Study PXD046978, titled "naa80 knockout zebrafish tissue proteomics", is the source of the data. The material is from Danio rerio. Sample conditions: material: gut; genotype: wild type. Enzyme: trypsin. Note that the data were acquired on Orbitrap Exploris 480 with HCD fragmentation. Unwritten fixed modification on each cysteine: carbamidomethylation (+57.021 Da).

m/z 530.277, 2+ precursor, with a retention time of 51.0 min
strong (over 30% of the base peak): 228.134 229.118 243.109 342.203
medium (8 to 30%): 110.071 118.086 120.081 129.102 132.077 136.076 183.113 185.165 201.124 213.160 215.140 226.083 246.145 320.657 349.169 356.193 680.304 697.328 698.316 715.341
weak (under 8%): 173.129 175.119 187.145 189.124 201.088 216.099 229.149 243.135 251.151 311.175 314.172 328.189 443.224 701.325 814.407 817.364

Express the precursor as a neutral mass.
It comes to 1058.539 Da, via (m/z − 1.00728) × 2.

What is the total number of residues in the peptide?
10 residues.

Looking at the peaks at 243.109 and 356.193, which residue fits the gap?
The spacing comes out at 113.084. That corresponds to leucine or isoleucine (L/I), residue mass 113.084.

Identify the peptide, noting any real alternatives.
* NQISQSGVQV (0.99)

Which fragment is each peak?
118.086 y1 | 173.129 internal IS-CO | 183.113 internal IS-H2O | 201.124 internal IS | 216.099 internal SQ | 226.083 b2-NH3 | 228.134 y2-H2O | 229.118 y2-NH3 | 243.109 b2 | 246.145 y2 | 328.189 y3-NH3 | 356.193 b3 | 443.224 b4 | 697.328 b7-H2O | 698.316 b7-NH3 | 715.341 b7 | 814.407 b8

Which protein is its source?
Keratin, type I cytoskeletal 18 (krt18, Q7ZTS4), residues 230 to 239; it is shared, with other genes numbering 1.

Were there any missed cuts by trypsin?
It has none.

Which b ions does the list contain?
b2, b3, b4, b7 and b8.

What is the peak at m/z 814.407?
You are looking at b8 at m/z 814.407, which corresponds to the first 8 residues (NQISQSGV), charge 1+.